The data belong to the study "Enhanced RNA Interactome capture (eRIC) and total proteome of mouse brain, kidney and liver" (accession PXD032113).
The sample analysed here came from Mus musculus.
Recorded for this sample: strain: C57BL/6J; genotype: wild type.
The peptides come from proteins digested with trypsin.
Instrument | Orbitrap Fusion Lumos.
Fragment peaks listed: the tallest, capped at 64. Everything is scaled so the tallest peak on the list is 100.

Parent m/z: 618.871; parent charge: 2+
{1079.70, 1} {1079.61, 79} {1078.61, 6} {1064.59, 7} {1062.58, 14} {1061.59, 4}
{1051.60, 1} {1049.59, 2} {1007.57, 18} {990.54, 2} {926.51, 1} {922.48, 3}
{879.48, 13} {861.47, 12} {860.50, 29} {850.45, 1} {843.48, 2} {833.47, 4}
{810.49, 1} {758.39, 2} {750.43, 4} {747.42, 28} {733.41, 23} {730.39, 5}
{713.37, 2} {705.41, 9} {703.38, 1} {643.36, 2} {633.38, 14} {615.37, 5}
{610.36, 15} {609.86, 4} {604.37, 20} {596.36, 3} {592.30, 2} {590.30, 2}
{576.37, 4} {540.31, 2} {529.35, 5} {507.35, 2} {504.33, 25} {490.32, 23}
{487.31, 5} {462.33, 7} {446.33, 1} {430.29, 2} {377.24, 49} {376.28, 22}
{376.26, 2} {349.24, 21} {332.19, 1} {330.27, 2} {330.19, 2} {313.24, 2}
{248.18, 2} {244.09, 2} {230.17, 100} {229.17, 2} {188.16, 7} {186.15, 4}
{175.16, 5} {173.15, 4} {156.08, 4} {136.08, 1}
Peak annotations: {"376.28": "y1", "747.42": "y5", "860.50": "y6", "377.24": "b1", "490.32": "b2", "861.47": "b6", "330.19": "y4-17^2", "730.39": "y5-17", "843.48": "y6-17", "349.24": "a1", "462.33": "a2", "833.47": "a6", "609.86": "parent-18^2", "610.36": "parent-17^2", "230.17": "intact tag"}
Peptide: (tmt)-FIAANDK(tmt)
Estimated probability: 45%
Lower-ranked matches: (tmt)-FIDAANK(tmt), 15%
Another sequence also explains some of the peaks.
Precursor neutral mass: 1235.727 Da